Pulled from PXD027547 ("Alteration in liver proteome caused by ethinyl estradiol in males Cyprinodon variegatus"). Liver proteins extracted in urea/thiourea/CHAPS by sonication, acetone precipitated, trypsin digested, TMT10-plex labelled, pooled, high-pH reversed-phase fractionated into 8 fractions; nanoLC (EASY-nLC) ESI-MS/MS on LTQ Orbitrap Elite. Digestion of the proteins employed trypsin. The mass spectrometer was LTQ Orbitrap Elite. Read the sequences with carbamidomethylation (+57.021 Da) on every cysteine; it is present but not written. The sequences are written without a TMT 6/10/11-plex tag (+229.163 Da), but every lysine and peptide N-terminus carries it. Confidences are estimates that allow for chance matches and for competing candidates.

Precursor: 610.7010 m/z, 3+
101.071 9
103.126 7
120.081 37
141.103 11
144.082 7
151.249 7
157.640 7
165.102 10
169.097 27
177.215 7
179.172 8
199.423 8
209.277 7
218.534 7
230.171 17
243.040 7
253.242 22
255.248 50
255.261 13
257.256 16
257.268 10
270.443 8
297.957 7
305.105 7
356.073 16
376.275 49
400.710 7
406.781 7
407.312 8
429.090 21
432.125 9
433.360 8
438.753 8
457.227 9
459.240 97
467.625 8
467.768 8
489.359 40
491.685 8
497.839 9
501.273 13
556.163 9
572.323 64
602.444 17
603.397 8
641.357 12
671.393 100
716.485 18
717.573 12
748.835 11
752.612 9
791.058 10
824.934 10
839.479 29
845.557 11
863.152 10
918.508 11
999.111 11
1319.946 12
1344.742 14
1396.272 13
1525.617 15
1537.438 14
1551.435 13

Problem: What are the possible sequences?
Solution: {"NDLVPAFQNLLK": "very high, 99%"}

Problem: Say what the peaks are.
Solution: 101.071 = immonium Q, 120.081 = immonium F, 141.103 = internal PA-CO, 169.097 = internal PA, 230.171 = whole tag, 376.275 = y1+, 459.240 = b2+, 489.359 = y2+, 572.323 = b3+, 602.444 = y3+, 671.393 = b4+, 716.485 = y4+, 839.479 = b6+